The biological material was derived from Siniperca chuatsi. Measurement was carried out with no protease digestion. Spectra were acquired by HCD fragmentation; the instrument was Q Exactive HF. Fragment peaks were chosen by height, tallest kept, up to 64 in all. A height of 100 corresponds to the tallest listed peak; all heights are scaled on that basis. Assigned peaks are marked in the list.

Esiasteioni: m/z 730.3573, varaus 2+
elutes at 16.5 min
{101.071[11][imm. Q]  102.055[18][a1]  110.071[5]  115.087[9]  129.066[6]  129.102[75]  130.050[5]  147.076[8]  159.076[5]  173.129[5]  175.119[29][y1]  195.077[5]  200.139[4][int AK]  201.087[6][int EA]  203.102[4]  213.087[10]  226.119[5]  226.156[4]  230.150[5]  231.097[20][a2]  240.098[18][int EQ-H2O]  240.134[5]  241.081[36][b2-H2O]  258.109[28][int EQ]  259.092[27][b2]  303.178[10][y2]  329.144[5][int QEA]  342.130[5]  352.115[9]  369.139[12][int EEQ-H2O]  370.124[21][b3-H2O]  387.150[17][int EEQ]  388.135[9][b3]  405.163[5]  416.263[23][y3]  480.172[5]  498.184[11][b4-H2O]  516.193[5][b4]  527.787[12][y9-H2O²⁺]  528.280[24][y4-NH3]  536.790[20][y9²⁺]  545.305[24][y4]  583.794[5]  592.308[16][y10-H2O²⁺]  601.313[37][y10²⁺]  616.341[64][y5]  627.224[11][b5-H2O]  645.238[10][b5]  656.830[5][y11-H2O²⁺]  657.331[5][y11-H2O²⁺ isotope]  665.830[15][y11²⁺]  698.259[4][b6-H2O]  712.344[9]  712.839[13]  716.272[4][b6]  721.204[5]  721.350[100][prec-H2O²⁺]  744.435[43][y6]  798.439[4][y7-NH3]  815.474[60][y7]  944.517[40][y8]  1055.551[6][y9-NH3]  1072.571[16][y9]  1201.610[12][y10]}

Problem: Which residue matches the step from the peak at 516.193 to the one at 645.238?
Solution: The gap equals 129.045 and corresponds to glutamate (E), which has a residue mass of 129.043.

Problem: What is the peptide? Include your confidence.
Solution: EEEQEAKAELQR
Estimated confidence: 0.99

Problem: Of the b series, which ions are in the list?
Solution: b2, b3, b4, b5 and b6.

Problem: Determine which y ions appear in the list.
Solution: y1, y2, y3, y4, y5, y6, y7, y8, y9, y10 and y11.